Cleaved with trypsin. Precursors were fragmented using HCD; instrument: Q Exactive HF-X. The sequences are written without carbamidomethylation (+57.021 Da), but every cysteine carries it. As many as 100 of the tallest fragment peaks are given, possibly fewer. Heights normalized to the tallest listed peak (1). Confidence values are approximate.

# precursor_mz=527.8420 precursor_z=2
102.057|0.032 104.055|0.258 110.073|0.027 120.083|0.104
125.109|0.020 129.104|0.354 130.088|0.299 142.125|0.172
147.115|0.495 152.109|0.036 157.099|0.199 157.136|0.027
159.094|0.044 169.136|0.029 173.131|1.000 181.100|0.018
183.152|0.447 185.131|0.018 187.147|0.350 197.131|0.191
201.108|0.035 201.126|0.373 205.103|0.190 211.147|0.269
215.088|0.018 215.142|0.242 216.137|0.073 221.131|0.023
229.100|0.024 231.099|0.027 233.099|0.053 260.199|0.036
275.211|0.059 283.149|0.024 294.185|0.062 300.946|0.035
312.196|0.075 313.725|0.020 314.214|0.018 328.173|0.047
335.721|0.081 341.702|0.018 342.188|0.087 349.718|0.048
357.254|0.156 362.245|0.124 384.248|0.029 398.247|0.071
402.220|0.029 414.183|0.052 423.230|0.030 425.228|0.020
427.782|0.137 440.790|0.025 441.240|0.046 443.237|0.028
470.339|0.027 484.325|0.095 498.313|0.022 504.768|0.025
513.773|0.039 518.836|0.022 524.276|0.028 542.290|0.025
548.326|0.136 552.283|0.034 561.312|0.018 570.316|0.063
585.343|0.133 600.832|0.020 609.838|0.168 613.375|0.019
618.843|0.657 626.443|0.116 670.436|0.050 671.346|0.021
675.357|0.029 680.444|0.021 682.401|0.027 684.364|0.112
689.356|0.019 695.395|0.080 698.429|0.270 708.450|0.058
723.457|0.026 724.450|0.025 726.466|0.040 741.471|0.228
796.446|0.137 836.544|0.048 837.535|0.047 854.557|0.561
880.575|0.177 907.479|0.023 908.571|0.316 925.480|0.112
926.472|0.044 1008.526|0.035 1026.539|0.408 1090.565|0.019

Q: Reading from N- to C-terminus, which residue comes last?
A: The residue is lysine (K).

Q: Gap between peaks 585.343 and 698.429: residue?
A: Measured gap 113.086 versus residue mass 113.084: a match to leucine or isoleucine (L/I).

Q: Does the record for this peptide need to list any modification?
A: No modifications to list.

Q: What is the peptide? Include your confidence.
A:
* SLLDRLPLK (99%)

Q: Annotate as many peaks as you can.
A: y1 (147.115), y2 (260.199), y3 (357.254), y4 (470.339), y5 (626.443), y5++ (313.725), y6 (741.471), y7 (854.557), y7++ (427.782), y8++ (484.325), b2 (201.126), b3 (314.214), b5 (585.343), b6 (698.429), b6++ (349.718), b7++ (398.247), b8 (908.571), y1-H2O (129.104), y1-NH3 (130.088), y6-H2O (723.457), y6-NH3 (724.450), y7-H2O (836.544), y7-NH3 (837.535), a2 (173.131), a6 (670.436), a8 (880.575), precursor-H2O++ (518.836), internal LLDR (498.313)

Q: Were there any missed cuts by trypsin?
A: Number missed: 1, directly after R5.

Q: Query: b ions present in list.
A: b2, b3, b5, b6, b7 and b8.

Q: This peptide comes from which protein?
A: Aldo/keto reductase (CKN69_01795, A0A2R7ZZE3, Carnobacterium divergens), residues 4 to 12 (other genes whose proteins hold it: 1).